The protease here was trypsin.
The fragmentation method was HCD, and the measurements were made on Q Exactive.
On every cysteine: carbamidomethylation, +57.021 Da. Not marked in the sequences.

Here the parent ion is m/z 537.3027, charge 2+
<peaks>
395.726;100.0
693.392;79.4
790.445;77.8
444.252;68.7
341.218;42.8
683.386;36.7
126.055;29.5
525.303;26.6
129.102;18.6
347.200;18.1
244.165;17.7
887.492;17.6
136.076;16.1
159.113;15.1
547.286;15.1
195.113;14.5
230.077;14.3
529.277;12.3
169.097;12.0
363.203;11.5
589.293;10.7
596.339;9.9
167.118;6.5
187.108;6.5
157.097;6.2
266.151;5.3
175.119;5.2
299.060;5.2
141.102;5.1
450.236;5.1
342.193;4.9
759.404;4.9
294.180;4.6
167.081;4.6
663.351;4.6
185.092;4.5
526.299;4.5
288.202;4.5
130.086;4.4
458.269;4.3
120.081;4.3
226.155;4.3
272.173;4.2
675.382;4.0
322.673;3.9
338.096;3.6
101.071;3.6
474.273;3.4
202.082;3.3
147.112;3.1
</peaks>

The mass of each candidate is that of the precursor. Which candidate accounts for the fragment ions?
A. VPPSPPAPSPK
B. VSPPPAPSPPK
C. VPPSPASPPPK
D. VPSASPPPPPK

Option B, VSPPPAPSPPK.

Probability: 99%
Ion assignments: 395.73 = y8²⁺; 693.39 = y7; 790.45 = y8; 444.25 = y9²⁺; 341.22 = y3; 525.30 = y5; 129.10 = y1-H2O; 347.20 = y7²⁺; 244.17 = y2; 887.49 = y9; 159.11 = a2; 547.29 = internal PPPAPS; 195.11 = internal PP; 169.10 = b2-H2O; 363.20 = b4-H2O; 596.34 = y6; 167.12 = internal PP-CO; 187.11 = b2; 157.10 = internal SP-CO; 266.15 = b3-H2O; 450.24 = internal PPAPS; 167.08 = internal SP-H2O; 185.09 = internal SP; 130.09 = y1-NH3; 226.16 = y2-H2O; 675.38 = y7-H2O; 147.11 = y1